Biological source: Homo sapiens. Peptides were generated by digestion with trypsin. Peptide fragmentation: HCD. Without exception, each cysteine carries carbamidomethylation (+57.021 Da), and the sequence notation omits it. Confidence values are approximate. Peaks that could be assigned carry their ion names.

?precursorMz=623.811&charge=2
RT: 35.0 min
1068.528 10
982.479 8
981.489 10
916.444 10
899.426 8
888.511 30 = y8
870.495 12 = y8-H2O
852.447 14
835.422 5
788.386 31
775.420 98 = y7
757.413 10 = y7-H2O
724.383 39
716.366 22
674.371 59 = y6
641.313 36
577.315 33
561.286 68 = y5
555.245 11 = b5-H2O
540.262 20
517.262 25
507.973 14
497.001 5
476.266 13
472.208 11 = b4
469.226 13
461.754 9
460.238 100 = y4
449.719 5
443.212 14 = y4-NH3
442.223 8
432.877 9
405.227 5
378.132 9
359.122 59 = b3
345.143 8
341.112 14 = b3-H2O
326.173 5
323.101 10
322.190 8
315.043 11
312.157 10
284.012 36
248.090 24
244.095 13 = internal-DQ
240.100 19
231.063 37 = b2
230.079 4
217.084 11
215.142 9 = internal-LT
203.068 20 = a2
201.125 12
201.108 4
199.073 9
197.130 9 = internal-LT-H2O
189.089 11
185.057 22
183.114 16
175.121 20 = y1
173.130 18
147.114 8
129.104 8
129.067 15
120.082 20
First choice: DDQLTLTPMGR
How sure: 99%
Modifications: none
Protein: ATP-dependent RNA helicase DHX33 (DHX33, Q9H6R0)
Residues: 485-495
Measured neutral mass: 1245.607 Da